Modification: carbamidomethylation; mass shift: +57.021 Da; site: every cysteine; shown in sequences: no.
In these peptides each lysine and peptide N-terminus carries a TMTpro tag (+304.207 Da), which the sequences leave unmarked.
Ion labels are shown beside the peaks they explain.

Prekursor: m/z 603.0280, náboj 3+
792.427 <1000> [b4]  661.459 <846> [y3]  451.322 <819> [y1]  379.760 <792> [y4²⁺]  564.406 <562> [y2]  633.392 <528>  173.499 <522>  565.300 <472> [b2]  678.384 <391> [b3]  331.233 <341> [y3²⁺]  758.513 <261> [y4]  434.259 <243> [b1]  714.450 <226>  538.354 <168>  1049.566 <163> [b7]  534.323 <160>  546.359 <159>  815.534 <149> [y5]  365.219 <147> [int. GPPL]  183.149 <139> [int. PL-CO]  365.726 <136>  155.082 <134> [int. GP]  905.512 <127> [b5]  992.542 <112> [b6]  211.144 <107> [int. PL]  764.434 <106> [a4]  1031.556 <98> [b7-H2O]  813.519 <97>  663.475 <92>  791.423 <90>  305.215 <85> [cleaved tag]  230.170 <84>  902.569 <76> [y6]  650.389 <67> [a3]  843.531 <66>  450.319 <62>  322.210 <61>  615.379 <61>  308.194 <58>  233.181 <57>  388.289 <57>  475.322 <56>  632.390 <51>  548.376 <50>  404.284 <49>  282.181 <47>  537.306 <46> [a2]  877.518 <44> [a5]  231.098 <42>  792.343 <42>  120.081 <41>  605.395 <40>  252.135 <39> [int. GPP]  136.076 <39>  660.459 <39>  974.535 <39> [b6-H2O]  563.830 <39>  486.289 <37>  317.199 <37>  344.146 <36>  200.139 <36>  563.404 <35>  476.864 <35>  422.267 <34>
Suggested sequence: EMLNISGPPLK (confidence 0.99)
Modifications: only the fixed ones
Mass error: +2.8 ppm
Intensity explained: 68%
Backbone bonds with an ion: 10 of 10
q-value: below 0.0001
Neutral mass: 1806.062 Da
Order taken from the database: none

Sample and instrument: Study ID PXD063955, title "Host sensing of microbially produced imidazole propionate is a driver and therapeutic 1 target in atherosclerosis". Derived from Mus musculus. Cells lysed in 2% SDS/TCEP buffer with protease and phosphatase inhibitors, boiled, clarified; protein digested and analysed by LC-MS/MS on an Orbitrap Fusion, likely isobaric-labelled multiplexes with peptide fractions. Proteins were subjected to digestion with trypsin. Fragmentation by HCD; spectra measured on Orbitrap Fusion.